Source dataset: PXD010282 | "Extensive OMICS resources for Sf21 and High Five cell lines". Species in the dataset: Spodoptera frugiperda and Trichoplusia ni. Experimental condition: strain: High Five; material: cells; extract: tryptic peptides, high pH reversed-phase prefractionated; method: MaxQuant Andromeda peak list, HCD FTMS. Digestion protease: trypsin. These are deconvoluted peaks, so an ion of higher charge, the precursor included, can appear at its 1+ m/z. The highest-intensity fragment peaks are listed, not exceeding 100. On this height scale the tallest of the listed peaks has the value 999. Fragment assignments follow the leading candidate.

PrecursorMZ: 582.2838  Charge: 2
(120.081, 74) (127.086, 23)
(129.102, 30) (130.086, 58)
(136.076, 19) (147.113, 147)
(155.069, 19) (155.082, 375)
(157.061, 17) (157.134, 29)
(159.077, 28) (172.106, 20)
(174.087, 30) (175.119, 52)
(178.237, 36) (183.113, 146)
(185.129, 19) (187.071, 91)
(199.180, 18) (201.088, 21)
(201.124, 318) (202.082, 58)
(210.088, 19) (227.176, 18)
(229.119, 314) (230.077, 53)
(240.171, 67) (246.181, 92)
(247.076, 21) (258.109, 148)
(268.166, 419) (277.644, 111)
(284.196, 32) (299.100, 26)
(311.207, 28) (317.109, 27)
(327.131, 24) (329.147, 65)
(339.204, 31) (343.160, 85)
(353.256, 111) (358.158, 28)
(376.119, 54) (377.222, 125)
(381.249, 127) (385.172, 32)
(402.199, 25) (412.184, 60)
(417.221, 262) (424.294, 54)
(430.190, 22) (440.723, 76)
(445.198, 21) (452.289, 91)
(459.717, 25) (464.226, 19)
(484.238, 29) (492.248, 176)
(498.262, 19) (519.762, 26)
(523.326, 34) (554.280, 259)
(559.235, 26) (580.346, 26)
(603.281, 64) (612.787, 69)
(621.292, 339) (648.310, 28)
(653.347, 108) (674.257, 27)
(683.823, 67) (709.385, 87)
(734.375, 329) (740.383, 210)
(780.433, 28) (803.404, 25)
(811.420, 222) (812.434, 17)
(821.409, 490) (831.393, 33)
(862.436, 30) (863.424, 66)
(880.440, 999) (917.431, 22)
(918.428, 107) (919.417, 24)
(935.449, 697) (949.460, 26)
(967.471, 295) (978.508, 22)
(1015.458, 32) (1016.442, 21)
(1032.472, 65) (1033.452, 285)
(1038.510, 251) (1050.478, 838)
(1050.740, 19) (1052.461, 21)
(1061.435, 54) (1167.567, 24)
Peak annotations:
147.113: y1
246.181: y2
377.222: y3
492.248: y4
621.292: y5
734.375: y6
821.409: y7
935.449: y8
1050.478: y9
229.119: b2
343.160: b3
430.190: b4
129.102: y1-H2O
130.086: y1-NH3
603.281: y5-H2O
803.404: y7-H2O
402.199: y7-H2O^2+
917.431: y8-H2O
918.428: y8-NH3
459.717: y8-NH3^2+
1032.472: y9-H2O
1033.452: y9-NH3
412.184: b4-H2O
201.124: a2
174.087: internal NS-CO
202.082: internal NS
230.077: internal DN
247.076: internal DM
299.100: internal DNS-H2O
317.109: internal DNS
358.158: internal LED
376.119: internal EDM
Possible identities:
1. LDNSLEDMVK	0.99
Backbone bonds with an ion: 9 of 9
Taxon: Trichoplusia ni
Measured neutral mass: 1162.553 Da
Residues the ladder does not order: none